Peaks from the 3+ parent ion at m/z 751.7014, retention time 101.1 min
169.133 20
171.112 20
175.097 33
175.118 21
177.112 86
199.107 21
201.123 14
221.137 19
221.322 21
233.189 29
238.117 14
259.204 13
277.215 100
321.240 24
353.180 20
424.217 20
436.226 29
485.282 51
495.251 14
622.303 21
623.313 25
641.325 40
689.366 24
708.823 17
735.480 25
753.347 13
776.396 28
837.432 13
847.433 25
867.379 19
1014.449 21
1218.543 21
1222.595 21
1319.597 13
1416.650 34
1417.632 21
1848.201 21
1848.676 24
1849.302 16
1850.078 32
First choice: QQLAAEPVPTGFFNMWGFGR (0.99)
Formula: C105H149N27O27S | Mass error: -0.6 ppm | Intensity explained: 35% | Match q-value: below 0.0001 | Protein match: WD repeat-containing protein 41 (WDR41, Q9HAD4) | Residues whose order the peaks leave open: Q1-E6, P7-V8, G11-F12, G17-G19
Peaks accounted for: [(175.118, "y1"), (436.226, "y4"), (622.303, "y5"), (753.347, "y6"), (867.379, "y7"), (1014.449, "y8"), (1218.543, "y10"), (1319.597, "y11"), (1416.650, "y12"), (708.823, "y12^2"), (641.325, "b6"), (837.432, "b8"), (353.180, "b3-NH3"), (424.217, "b4-NH3"), (495.251, "b5-NH3"), (623.313, "b6-H2O"), (1222.595, "b12-NH3")]

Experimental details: This sample is of Homo sapiens origin. The sample: strain: HEK293; material: cell lysate; extract: GFP-Trap affinity pull-down. Proteins were cut into peptides with trypsin. Spectra were acquired by HCD fragmentation; the instrument was Q Exactive HF-X.